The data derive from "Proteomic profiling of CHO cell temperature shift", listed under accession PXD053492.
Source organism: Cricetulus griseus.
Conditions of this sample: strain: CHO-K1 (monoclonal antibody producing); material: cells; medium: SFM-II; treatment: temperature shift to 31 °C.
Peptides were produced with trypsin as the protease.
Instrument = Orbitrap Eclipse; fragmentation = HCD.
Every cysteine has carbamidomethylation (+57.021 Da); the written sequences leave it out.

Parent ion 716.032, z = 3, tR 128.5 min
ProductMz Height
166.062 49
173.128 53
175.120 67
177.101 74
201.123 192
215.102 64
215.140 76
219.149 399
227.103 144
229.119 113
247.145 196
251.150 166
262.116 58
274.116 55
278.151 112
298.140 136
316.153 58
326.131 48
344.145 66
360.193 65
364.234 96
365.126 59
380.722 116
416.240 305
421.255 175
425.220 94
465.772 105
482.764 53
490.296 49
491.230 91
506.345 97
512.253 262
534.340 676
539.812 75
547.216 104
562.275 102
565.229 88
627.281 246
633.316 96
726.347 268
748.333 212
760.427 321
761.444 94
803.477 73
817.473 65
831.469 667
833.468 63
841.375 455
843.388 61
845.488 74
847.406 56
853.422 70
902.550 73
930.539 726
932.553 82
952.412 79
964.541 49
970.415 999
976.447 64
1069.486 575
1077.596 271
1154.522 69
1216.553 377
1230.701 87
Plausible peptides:
1. IHLGIPEAVFVEDVDSFMK (0.99)
Measured neutral mass: 2145.074 Da
Order not fixed by the main ion series: I1-H2, P6-E7, M18-K19
Fragment annotation: 201.123 (int. VE-CO) | 215.102 (int. DV) | 219.149 (int. VF-CO) | 227.103 (int. PE) | 229.119 (int. VE) | 247.145 (int. VF) | 251.150 (b2) | 278.151 (y2) | 298.140 (int. PEA) | 344.145 (int. VED) | 364.234 (b3) | 380.722 (b7++) | 416.240 (b8++) | 421.255 (b4) | 425.220 (y3) | 465.772 (b9++) | 506.345 (a5) | 512.253 (y4) | 534.340 (b5) | 627.281 (y5) | 726.347 (y6) | 760.427 (b7) | 803.477 (a8) | 831.469 (b8) | 841.375 (y7) | 902.550 (a9) | 930.539 (b9) | 952.412 (y8-H2O) | 970.415 (y8) | 1069.486 (y9) | 1077.596 (b10) | 1216.553 (y10)